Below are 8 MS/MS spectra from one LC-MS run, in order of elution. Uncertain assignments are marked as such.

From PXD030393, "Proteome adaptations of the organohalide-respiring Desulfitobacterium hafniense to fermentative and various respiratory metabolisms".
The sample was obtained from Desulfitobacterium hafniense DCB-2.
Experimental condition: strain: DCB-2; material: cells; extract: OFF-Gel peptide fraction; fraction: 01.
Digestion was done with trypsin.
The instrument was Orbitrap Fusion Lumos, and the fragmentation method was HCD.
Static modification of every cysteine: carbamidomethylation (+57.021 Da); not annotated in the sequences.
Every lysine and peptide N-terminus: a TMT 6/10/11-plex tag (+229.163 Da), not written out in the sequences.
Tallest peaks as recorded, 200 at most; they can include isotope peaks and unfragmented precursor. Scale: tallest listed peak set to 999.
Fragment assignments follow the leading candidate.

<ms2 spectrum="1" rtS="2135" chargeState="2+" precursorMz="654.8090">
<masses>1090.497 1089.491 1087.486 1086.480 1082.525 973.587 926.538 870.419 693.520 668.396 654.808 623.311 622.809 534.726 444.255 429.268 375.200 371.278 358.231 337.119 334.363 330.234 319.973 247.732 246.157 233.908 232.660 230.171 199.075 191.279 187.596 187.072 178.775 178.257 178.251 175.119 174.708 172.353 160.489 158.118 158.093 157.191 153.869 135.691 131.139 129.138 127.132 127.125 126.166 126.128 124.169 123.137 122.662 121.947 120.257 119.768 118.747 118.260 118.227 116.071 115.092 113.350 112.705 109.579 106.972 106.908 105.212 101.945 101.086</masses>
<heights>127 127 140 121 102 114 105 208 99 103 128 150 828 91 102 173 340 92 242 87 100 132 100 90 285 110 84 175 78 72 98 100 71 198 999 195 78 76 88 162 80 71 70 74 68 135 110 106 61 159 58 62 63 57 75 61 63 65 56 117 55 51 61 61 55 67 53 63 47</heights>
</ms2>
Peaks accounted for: 175.119 = y1, 246.157 = y2, 375.200 = y3, 358.231 = b1, 429.268 = b2, 158.093 = y1-NH3, 870.419 = b7-CH4SO, 330.234 = a1, 622.809 = p-CH4SO++, 654.808 = p++, 230.171 = tag ion, 126.128 = tag reporter, 127.125 = tag reporter, 127.132 = tag reporter, 129.138 = tag reporter, 131.139 = tag reporter, 623.311 = p-CH4SO++ 13C
Best match: QAM[Oxidation]GEGDEAR 99%
PTMs: oxidation on M3 | Explained intensity: 40% | Bond coverage: 5 of 9 | Protein: Zinc finger SWIM domain protein (Dhaf_2005, B8FRC7) | Measured neutral mass: 1307.603 Da | Termini: one end was not made by the enzyme

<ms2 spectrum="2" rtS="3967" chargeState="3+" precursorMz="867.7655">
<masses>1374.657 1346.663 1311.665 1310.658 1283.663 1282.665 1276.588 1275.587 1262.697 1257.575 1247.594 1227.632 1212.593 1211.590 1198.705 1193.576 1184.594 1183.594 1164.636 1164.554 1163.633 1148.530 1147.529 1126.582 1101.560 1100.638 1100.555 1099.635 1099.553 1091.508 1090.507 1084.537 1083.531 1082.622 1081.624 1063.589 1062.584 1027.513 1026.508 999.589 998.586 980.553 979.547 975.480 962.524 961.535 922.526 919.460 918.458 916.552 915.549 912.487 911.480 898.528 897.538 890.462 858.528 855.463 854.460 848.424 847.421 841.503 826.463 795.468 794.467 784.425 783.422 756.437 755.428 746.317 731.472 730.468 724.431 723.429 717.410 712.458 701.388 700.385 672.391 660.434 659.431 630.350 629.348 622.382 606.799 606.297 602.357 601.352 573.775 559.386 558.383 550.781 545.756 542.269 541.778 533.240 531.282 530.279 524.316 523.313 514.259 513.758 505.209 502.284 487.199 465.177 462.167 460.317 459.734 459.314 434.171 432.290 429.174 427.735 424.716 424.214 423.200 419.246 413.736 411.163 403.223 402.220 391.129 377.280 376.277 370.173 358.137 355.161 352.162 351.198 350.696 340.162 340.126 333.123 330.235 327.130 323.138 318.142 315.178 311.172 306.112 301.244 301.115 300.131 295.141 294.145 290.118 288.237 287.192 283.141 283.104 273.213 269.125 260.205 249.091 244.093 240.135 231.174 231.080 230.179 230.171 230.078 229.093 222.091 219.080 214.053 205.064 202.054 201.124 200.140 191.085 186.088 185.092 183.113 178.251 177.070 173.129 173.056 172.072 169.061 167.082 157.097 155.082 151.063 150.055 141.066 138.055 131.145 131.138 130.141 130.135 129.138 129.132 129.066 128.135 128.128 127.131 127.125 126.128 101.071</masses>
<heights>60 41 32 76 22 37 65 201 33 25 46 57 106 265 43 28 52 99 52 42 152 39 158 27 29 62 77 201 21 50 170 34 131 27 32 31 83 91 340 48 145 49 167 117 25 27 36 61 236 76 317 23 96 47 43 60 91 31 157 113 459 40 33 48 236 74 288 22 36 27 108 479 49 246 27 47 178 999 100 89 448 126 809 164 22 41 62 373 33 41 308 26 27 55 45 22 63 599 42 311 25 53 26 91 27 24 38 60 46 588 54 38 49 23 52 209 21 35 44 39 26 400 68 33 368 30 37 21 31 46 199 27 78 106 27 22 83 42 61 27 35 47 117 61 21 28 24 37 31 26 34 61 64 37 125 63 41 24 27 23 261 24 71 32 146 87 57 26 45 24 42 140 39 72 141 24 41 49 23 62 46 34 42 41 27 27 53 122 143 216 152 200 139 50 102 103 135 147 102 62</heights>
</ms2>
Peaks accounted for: 376.277 = y1, 1126.582 = y8, 1227.632 = y9, 287.192 = b1, 402.220 = b2, 530.279 = b3, 629.348 = b4, 700.385 = b5, 847.421 = b6, 918.458 = b7, 975.480 = b8, 1090.507 = b9, 1147.529 = b10, 1275.587 = b11, 1374.657 = b12, 783.422 = b6-CH4SO, 854.460 = b7-CH4SO, 911.480 = b8-CH4SO, 1026.508 = b9-CH4SO, 1083.531 = b10-CH4SO, 1211.590 = b11-CH4SO, 1257.575 = b11-H2O, 1310.658 = b12-CH4SO, 502.284 = a3, 601.352 = a4, 672.391 = a5, 890.462 = a7, 1247.594 = a11, 1346.663 = a12, 230.078 = int(GDG), 244.093 = int(AGD), 290.118 = int(AM[Oxidation]A), 301.115 = int(DGQ), 358.137 = int(GDGQ), 391.129 = int(M[Oxidation]AGD), 101.071 = immonium Q, 230.171 = tag ion, 126.128 = tag reporter, 127.125 = tag reporter, 127.131 = tag reporter, 128.128 = tag reporter, 128.135 = tag reporter, 129.132 = tag reporter, 129.138 = tag reporter, 130.135 = tag reporter, 130.141 = tag reporter, 131.138 = tag reporter, 131.145 = tag reporter, 231.174 = tag ion 13C, 377.280 = y1 13C, 403.223 = b2 13C, 531.282 = b3 13C, 602.357 = a4 13C, 630.350 = b4 13C, 701.388 = b5 13C, 784.425 = b6-CH4SO 13C, 848.424 = b6 13C, 855.463 = b7-CH4SO 13C, 912.487 = b8-CH4SO 13C, 919.460 = b7 13C, 1027.513 = b9-CH4SO 13C, 1084.537 = b10-CH4SO 13C, 1091.508 = b9 13C, 1148.530 = b10 13C, 1212.593 = b11-CH4SO 13C, 1276.588 = b11 13C, 1311.665 = b12-CH4SO 13C
Best match: GDQVAM[Oxidation]AGDGQVTM[Dioxidation]GQATVMK 50%; GDQVAM[Oxidation]AGDGQVTMGQATVM[Dioxidation]K 40%
Protein: ATP-dependent protease subunit HslV (hslV, B8FRG9) | Measured neutral mass: 2600.275 Da

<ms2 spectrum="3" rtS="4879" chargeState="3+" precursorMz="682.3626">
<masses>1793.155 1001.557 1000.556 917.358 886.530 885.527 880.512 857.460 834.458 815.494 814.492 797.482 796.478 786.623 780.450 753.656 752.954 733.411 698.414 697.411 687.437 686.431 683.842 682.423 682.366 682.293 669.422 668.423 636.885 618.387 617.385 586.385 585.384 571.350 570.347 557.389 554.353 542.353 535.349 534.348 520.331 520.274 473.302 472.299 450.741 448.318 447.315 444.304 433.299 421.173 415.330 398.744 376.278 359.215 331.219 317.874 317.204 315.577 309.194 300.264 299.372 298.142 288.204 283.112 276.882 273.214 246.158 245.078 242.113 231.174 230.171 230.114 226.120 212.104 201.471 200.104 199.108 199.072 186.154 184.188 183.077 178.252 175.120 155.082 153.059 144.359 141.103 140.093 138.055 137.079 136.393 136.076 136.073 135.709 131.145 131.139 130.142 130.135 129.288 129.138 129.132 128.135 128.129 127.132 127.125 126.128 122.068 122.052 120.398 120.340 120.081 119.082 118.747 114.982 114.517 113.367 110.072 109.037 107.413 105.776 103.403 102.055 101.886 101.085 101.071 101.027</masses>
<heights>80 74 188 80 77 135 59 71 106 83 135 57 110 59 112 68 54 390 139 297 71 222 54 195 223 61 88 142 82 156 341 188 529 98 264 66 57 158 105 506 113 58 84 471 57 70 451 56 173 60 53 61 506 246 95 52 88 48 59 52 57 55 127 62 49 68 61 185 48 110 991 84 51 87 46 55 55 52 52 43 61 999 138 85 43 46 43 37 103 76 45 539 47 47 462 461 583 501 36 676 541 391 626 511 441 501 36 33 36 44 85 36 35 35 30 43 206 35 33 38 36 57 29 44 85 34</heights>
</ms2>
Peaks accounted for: 376.278 = y1, 447.315 = y2, 534.348 = y3, 697.411 = y4, 359.215 = b1, 472.299 = b2, 585.384 = b3, 686.431 = b4, 814.492 = b5, 885.527 = b6, 1000.556 = b7, 780.450 = y5-CH4SO, 668.423 = b4-H2O, 796.478 = b5-H2O, 331.219 = a1, 444.304 = a2, 557.389 = a3, 101.071 = immonium Q, 102.055 = immonium E, 136.076 = immonium Y, 230.171 = tag ion, 126.128 = tag reporter, 127.125 = tag reporter, 127.132 = tag reporter, 128.129 = tag reporter, 128.135 = tag reporter, 129.132 = tag reporter, 129.138 = tag reporter, 130.135 = tag reporter, 130.142 = tag reporter, 131.139 = tag reporter, 131.145 = tag reporter, 137.079 = immonium Y 13C, 231.174 = tag ion 13C, 448.318 = y2 13C, 473.302 = b2 13C, 535.349 = y3 13C, 586.385 = b3 13C, 669.422 = b4-H2O 13C, 687.437 = b4 13C, 698.414 = y4 13C, 797.482 = b5-H2O 13C, 815.494 = b5 13C, 886.530 = b6 13C, 1001.557 = b7 13C
Best match: ELITQADEAM[Oxidation]YSAK with an M+1 precursor 99%
PTMs: oxidation on M10 | Explained intensity: 64% | Bond coverage: 11 of 13 | Protein: Diguanylate cyclase (Dhaf_1716, B8FPU8) | Measured neutral mass: 2044.066 Da (M+1 peak)

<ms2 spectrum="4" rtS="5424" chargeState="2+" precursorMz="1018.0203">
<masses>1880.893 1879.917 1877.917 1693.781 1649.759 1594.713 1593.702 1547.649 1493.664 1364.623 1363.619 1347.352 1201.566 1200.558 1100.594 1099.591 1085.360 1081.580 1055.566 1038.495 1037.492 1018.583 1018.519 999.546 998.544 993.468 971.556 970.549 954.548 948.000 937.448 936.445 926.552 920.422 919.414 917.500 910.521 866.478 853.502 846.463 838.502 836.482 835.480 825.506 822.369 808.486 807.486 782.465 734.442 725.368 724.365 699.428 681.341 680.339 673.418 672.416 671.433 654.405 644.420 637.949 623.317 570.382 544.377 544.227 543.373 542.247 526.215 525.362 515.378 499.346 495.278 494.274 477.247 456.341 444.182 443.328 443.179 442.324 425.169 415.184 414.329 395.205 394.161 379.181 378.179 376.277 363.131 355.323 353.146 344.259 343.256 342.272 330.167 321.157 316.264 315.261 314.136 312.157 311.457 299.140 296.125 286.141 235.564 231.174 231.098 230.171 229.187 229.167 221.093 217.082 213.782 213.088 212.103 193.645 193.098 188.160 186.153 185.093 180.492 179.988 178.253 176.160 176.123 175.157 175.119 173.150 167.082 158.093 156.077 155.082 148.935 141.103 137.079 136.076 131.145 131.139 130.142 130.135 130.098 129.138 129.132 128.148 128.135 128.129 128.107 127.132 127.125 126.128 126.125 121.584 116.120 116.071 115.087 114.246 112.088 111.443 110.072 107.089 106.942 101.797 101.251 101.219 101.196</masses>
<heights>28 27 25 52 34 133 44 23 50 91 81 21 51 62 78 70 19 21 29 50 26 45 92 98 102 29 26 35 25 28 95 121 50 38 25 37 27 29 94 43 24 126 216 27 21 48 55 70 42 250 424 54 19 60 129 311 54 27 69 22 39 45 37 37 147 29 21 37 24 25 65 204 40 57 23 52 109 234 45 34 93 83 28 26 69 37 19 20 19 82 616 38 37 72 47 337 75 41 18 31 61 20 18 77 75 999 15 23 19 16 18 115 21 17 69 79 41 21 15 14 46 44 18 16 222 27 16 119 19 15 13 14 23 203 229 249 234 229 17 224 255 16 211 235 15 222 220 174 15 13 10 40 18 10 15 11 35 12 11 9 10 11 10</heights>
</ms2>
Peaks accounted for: 175.119 = y1, 395.205 = y3, 494.274 = y4, 623.317 = y5, 724.365 = y6, 936.445 = y8, 1037.492 = y9, 1200.558 = y10, 1363.619 = y11, 1593.702 = y13, 343.256 = b1, 442.324 = b2, 543.373 = b3, 672.416 = b4, 835.480 = b5, 998.544 = b6, 1099.591 = b7, 158.093 = y1-NH3, 321.157 = y2-NH3, 378.179 = y3-NH3, 477.247 = y4-NH3, 822.369 = y7-NH3, 919.414 = y8-NH3, 525.362 = b3-H2O, 654.405 = b4-H2O, 1081.580 = b7-H2O, 315.261 = a1, 414.329 = a2, 515.378 = a3, 644.420 = a4, 807.486 = a5, 970.549 = a6, 185.093 = int(PD-CO), 193.098 = int(GY-CO), 213.088 = int(PD), 217.082 = int(DT), 221.093 = int(GY), 231.098 = int(TE), 286.141 = int(EVG), 296.125 = int(TPD-H2O), 312.157 = int(VTE-H2O), 314.136 = int(TPD), 330.167 = int(VTE), 394.161 = int(TEY), 415.184 = int(TPDT), 443.179 = int(PDTE), 542.247 = int(PDTEV), 112.088 = immonium R-NH3, 136.076 = immonium Y, 230.171 = tag ion, 126.125 = tag reporter, 126.128 = tag reporter, 127.125 = tag reporter, 127.132 = tag reporter, 128.129 = tag reporter, 128.135 = tag reporter, 129.132 = tag reporter, 129.138 = tag reporter, 130.135 = tag reporter, 130.142 = tag reporter, 131.139 = tag reporter, 131.145 = tag reporter, 137.079 = immonium Y 13C, 176.123 = y1 13C, 231.174 = tag ion 13C, 316.264 = a1 13C, 344.259 = b1 13C, 379.181 = y3-NH3 13C, 443.328 = b2 13C, 444.182 = int(PDTE) 13C, 495.278 = y4 13C, 544.377 = b3 13C, 673.418 = b4 13C, 725.368 = y6 13C, 808.486 = a5 13C, 836.482 = b5 13C, 937.448 = y8 13C, 971.556 = a6 13C, 999.546 = b6 13C, 1100.594 = b7 13C, 1201.566 = y10 13C, 1364.623 = y11 13C
Best match: LVTEYYTPDTEVGYR 99%
PTMs: only the fixed ones | Explained intensity: 80% | Bond coverage: 12 of 14 | Protein: dTDP-4-dehydrorhamnose 3,5-epimerase (Dhaf_4171, B8FTT7) | Measured neutral mass: 2034.026 Da | Termini: one end was not made by the enzyme

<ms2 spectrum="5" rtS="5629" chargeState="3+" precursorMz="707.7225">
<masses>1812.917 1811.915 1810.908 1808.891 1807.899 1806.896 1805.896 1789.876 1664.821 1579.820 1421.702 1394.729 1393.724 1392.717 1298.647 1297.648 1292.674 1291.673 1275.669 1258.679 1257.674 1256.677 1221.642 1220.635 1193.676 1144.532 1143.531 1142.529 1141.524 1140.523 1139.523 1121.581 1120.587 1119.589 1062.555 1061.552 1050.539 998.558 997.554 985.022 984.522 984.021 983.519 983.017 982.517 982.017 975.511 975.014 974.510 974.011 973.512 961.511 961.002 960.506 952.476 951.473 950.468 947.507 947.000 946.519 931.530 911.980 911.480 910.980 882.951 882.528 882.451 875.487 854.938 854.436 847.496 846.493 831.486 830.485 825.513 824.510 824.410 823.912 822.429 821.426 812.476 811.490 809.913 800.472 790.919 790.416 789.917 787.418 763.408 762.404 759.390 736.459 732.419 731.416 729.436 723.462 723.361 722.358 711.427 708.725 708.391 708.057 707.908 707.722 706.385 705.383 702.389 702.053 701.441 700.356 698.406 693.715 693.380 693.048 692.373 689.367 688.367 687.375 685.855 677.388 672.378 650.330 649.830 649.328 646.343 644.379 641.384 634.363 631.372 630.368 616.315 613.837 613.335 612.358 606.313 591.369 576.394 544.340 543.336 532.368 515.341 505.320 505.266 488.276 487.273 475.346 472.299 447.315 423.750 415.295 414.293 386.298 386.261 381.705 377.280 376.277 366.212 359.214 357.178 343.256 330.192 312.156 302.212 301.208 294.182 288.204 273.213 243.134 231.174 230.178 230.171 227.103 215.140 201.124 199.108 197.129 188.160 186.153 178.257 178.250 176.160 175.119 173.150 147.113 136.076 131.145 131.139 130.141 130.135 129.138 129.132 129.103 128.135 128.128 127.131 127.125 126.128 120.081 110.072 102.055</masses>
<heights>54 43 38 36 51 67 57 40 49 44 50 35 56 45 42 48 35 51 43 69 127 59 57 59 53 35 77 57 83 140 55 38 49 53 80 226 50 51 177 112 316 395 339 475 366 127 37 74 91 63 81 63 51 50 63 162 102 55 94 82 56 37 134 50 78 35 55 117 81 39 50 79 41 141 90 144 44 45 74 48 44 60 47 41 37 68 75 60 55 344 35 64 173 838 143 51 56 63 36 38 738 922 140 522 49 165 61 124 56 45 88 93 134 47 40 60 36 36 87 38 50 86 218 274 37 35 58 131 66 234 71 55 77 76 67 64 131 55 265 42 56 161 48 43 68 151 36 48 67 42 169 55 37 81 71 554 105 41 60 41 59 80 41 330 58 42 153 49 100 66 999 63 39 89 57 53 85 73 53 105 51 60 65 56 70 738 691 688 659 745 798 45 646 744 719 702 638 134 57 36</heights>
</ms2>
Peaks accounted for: none made
Best match: unknown
Measured neutral mass: 2120.146 Da

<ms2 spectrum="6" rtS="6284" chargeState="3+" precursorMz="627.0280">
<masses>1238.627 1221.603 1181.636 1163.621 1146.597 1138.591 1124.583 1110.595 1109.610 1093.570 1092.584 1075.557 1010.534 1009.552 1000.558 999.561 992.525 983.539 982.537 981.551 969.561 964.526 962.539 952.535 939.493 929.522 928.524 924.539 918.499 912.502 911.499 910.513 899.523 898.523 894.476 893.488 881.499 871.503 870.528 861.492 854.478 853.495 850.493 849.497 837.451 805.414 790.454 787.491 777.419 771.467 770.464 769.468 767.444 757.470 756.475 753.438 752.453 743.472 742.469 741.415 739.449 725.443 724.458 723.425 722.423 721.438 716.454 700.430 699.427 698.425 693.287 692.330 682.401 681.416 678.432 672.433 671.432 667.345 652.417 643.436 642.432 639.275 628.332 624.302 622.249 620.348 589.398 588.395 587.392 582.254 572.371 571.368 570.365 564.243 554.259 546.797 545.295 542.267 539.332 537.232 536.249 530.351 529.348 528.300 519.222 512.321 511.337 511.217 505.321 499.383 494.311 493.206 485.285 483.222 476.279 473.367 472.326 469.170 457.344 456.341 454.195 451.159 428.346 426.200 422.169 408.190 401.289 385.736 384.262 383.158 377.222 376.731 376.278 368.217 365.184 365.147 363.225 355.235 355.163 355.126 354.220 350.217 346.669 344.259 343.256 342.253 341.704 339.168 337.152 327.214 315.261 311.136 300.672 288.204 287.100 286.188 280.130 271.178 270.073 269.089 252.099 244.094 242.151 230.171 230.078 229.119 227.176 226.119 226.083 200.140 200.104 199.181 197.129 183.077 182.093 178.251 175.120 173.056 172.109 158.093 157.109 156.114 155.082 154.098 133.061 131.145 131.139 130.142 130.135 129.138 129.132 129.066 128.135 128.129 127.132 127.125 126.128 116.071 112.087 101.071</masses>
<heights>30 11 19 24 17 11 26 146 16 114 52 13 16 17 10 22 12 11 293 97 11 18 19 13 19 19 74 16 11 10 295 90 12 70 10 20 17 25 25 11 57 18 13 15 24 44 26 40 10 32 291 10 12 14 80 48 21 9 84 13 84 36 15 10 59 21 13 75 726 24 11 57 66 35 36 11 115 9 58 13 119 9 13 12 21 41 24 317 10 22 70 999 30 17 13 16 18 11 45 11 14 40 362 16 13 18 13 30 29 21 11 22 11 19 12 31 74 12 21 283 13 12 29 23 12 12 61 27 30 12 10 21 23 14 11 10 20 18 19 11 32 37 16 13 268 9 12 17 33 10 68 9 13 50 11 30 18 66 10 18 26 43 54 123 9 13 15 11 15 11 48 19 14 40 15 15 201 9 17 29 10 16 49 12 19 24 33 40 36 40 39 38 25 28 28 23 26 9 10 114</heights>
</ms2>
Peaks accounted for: none made
Best match: none found
Measured neutral mass: 1878.062 Da

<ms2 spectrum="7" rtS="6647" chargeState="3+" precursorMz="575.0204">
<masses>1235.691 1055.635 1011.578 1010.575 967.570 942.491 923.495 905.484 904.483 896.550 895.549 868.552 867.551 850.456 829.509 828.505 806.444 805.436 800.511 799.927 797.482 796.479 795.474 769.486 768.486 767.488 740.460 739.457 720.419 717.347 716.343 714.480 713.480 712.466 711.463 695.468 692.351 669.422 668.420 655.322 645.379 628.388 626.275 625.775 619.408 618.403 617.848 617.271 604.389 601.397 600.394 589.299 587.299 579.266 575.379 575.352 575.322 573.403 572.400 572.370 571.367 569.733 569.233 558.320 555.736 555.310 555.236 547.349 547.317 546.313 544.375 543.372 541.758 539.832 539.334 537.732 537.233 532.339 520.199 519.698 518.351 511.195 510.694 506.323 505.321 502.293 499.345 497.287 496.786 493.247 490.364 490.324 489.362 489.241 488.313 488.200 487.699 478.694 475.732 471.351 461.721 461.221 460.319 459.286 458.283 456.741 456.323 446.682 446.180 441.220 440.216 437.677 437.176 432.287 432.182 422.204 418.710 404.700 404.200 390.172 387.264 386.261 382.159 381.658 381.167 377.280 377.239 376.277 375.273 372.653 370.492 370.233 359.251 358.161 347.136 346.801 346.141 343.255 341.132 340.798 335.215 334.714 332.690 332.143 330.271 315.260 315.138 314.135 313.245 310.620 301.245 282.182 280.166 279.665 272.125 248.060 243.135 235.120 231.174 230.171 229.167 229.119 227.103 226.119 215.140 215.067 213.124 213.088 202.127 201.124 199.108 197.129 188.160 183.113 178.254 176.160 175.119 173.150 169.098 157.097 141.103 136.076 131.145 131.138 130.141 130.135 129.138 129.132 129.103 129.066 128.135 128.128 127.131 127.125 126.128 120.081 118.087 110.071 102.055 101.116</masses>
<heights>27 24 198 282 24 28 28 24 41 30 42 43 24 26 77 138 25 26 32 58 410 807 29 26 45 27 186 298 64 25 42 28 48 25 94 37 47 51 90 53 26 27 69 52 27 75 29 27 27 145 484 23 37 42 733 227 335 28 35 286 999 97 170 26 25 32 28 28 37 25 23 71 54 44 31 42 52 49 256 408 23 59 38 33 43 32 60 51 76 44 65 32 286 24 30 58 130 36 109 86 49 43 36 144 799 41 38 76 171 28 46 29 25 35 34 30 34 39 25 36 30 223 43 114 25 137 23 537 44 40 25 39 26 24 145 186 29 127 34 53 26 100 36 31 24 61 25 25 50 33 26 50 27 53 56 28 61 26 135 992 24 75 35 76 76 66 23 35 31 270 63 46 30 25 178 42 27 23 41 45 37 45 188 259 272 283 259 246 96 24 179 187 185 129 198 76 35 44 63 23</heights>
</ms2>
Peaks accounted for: 376.277 = y1, 489.362 = y2, 600.394 = y3, 713.480 = y4, 828.505 = y5, 1055.635 = y8, 343.255 = b1, 458.283 = b2, 571.367 = b3, 668.420 = b4, 739.457 = b5, 796.479 = b6, 895.549 = b7, 1010.575 = b8, 359.251 = y1-NH3, 471.351 = y2-H2O, 695.468 = y4-H2O, 967.570 = y7-NH3, 315.260 = a1, 543.372 = a3, 711.463 = a5, 768.486 = a6, 867.551 = a7, 129.066 = int(AG), 129.103 = int(GV-CO), 141.103 = int(PA-CO), 157.097 = int(GV), 169.098 = int(PA), 201.124 = int(DL-CO), 226.119 = int(PAG), 229.119 = int(DL), 272.125 = int(GVD), 282.182 = int(LPA), 440.216 = int(PAGVD), 230.171 = tag ion, 126.128 = tag reporter, 127.125 = tag reporter, 127.131 = tag reporter, 128.128 = tag reporter, 128.135 = tag reporter, 129.132 = tag reporter, 129.138 = tag reporter, 130.135 = tag reporter, 130.141 = tag reporter, 131.138 = tag reporter, 131.145 = tag reporter, 202.127 = int(DL-CO) 13C, 231.174 = tag ion 13C, 377.280 = y1 13C, 441.220 = int(PAGVD) 13C, 459.286 = b2 13C, 490.364 = y2 13C, 544.375 = a3 13C, 572.370 = b3 13C, 601.397 = y3 13C, 669.422 = b4 13C, 712.466 = a5 13C, 714.480 = y4 13C, 740.460 = b5 13C, 769.486 = a6 13C, 797.482 = b6 13C, 829.509 = y5 13C, 896.550 = b7 13C, 1011.578 = b8 13C
Best match: LDLPAGVDIE[Dehydrated]IK 85%
PTMs: dehydration on E10 | Explained intensity: 59% | Bond coverage: 11 of 11 | Protein: Small ribosomal subunit protein uS10 (rpsJ, B8G1W5) | Measured neutral mass: 1722.039 Da

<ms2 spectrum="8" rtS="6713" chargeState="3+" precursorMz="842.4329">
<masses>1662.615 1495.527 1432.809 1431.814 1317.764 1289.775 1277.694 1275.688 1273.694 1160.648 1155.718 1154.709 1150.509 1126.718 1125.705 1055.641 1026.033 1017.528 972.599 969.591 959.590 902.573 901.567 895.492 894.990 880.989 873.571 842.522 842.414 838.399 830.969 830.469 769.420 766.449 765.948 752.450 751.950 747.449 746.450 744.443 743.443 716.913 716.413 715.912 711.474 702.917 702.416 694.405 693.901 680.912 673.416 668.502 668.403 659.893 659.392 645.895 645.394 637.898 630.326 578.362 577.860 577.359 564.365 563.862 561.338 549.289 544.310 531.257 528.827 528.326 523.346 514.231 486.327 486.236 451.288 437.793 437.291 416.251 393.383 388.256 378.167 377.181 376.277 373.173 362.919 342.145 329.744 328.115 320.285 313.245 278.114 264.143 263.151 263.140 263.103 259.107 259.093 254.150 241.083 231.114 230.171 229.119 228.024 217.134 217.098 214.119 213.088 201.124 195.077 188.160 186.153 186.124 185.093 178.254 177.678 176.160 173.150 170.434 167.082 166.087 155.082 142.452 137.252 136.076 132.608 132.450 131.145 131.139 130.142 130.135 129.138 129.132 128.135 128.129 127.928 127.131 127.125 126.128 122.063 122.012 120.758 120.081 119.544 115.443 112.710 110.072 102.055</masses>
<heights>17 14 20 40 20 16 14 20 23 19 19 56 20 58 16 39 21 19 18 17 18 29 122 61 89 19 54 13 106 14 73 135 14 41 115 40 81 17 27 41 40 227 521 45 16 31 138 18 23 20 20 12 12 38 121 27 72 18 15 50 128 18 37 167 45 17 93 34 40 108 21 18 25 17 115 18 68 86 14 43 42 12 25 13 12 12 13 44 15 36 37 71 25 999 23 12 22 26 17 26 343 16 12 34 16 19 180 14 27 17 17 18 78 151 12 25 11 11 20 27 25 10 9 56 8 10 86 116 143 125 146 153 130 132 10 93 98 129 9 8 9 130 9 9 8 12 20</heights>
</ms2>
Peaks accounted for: 166.087 = y1, 263.140 = y2, 378.167 = y3, 416.251 = b1, 544.310 = b2, 901.567 = b3, 451.288 = b3++, 1055.641 = b5, 528.326 = b5++, 1154.709 = b6, 577.860 = b6++, 1317.764 = b7, 659.392 = b7++, 1431.814 = b8, 716.413 = b8++, 765.948 = b9++, 830.469 = b10++, 894.990 = b11++, 1026.033 = b13++, 1017.528 = b13-NH3++, 388.256 = a1, 873.571 = a3, 1126.718 = a6, 1289.775 = a7, 155.082 = int(PG), 185.093 = int(DP-CO), 186.124 = int(NV-CO), 201.124 = int(VE-CO), 213.088 = int(DP), 214.119 = int(NV), 229.119 = int(VE), 241.083 = int(EE-H2O), 254.150 = int(PGV), 259.093 = int(EE), 263.103 = int(FD), 278.114 = int(YN), 328.115 = int(DPD), 377.181 = int(VYN), 486.327 = int(QK), 531.257 = int(PGVYN), 630.326 = int(PGVYNV), 102.055 = immonium E, 120.081 = immonium F, 136.076 = immonium Y, 230.171 = tag ion, 126.128 = tag reporter, 127.125 = tag reporter, 127.131 = tag reporter, 128.129 = tag reporter, 128.135 = tag reporter, 129.132 = tag reporter, 129.138 = tag reporter, 130.135 = tag reporter, 130.142 = tag reporter, 131.139 = tag reporter, 131.145 = tag reporter, 264.143 = y2 13C, 528.827 = b5++ 13C, 578.362 = b6++ 13C, 659.893 = b7++ 13C, 716.913 = b8++ 13C, 766.449 = b9++ 13C, 830.969 = b10++ 13C, 895.492 = b11++ 13C, 902.573 = b3 13C, 1155.718 = b6 13C, 1432.809 = b8 13C
Best match: WQKPGVYNVEEFDPDPF 99%
PTMs: only the fixed ones | Explained intensity: 74% | Bond coverage: 14 of 16 | Protein: Saccharopine dehydrogenase (Dhaf_1555, B8FP80) | Measured neutral mass: 2524.277 Da | Termini: one end was not made by the enzyme